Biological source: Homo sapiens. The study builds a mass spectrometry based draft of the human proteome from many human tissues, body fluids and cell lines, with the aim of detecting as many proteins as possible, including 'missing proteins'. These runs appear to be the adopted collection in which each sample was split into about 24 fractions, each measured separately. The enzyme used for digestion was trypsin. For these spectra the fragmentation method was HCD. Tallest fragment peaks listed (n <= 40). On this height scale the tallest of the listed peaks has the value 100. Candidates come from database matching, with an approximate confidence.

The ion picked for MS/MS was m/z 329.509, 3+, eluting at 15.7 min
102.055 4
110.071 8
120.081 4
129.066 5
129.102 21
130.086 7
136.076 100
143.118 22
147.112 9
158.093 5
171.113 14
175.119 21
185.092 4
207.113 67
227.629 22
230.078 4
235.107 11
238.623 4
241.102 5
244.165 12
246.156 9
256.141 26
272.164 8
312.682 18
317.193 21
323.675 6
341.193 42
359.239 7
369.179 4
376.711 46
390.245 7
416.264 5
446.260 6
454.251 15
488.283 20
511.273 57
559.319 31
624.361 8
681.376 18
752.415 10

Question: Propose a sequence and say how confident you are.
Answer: AYAGLGHAAR, 99%

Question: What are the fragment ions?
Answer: [(110.071, "imm. H"), (129.066, "internal AG"), (136.076, "imm. Y"), (143.118, "internal GL-CO"), (158.093, "y1-NH3"), (171.113, "internal GL"), (175.119, "y1"), (207.113, "a2"), (227.629, "y4^2"), (235.107, "b2"), (246.156, "y2"), (256.141, "y5^2"), (312.682, "y6^2"), (317.193, "y3"), (341.193, "y7^2"), (376.711, "y8^2"), (454.251, "y4"), (511.273, "y5"), (624.361, "y6"), (681.376, "y7"), (752.415, "y8")]

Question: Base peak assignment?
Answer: Identity of m/z 136.076: imm. Y - the immonium ion of tyrosine.

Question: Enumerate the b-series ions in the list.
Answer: b2.